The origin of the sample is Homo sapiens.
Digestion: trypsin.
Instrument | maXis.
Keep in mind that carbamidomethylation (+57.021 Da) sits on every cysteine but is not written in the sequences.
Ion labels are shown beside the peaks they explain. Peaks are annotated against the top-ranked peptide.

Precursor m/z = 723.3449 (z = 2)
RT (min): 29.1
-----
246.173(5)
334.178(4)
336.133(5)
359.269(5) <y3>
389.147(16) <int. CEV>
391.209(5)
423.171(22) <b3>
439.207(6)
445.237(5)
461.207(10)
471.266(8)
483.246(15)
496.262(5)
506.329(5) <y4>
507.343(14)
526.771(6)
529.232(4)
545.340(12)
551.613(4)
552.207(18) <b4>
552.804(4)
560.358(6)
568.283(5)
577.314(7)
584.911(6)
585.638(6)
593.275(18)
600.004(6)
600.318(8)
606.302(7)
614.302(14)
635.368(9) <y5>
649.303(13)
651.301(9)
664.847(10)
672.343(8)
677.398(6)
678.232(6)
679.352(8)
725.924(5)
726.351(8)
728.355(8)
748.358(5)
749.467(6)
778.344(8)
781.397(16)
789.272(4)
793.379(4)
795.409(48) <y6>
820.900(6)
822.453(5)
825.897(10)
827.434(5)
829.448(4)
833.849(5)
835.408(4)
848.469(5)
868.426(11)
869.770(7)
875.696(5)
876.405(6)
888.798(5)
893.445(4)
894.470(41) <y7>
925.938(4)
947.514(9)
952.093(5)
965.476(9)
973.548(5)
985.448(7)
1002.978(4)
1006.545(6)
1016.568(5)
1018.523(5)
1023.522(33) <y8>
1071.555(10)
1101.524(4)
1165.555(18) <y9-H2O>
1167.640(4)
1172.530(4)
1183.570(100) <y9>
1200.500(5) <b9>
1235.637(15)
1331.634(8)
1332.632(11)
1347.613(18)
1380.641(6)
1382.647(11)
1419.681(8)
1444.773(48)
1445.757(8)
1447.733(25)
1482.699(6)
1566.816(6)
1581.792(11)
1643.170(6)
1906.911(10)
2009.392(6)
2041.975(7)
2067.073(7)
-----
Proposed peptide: VYCEVCEFLVK
Posterior probability: 99%
Mods: only the fixed ones
Calculated mass: 1444.6731 Da
Error: +1.5 ppm
Backbone bonds with an ion: 8 of 10
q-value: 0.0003
Source protein: Prosaposin (PSAP, P07602)
Cleavage: one end was not made by the enzyme
Residues whose order the peaks leave open: V1-Y2, V10-K11